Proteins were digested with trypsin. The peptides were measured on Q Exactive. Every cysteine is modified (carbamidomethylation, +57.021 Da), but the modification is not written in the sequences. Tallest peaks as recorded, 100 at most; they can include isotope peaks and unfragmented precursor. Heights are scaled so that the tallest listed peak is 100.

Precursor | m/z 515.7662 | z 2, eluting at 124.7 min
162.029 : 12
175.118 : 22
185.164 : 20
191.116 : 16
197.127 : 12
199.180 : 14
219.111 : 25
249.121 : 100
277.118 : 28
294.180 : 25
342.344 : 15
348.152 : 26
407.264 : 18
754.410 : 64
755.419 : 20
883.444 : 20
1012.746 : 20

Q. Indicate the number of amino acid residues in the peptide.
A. The peptide is 8 residues long.

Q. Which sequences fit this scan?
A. FEAFELFK, 98%

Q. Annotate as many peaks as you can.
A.
191.116  int. AF-CO
219.111  int. AF
249.121  a2
277.118  b2
294.180  y2
348.152  b3
407.264  y3
754.410  y6
755.419  y6 M+1
883.444  y7